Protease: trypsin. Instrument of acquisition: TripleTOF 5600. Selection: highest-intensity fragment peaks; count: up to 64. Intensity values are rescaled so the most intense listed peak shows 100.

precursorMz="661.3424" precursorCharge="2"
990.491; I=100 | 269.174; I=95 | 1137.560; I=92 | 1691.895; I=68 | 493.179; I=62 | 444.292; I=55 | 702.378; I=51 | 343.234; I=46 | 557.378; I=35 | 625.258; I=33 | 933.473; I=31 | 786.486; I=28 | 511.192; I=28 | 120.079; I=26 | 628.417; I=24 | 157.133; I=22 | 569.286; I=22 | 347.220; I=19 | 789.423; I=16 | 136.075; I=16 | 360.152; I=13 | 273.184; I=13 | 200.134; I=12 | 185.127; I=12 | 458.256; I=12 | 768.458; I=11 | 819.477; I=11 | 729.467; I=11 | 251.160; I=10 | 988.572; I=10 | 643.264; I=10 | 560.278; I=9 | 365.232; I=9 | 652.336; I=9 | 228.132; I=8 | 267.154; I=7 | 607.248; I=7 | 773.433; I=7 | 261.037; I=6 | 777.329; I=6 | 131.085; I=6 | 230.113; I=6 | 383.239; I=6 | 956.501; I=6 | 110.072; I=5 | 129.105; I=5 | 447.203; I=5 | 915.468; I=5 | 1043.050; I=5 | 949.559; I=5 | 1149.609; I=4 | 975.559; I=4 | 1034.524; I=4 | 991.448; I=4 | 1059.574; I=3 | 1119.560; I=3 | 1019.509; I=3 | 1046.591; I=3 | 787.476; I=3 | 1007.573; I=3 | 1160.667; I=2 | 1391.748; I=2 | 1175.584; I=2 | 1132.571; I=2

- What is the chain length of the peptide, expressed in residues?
  It has 13 residues.

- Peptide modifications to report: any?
  No modification to report.

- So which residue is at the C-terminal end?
  Lysine, symbol K.

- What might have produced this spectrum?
  1. AIFGSGSPFDPVK - 0.99

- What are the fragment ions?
  343.234 = y3, 458.256 = y4, 702.378 = y6, 789.423 = y7, 933.473 = y9, 990.491 = y10, 1137.560 = y11, 569.286 = y11 2+, 185.127 = b2, 1175.584 = b12, 915.468 = y9-H2O, 1119.560 = y11-H2O, 560.278 = y11-H2O 2+, 157.133 = a2, 652.336 = precursor-H2O 2+, 120.079 = imm F

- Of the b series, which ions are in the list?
  b2 and b12.

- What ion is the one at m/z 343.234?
  m/z: 343.234 | Ion: y3 | Description: the last 3 residues (PVK), charge 1+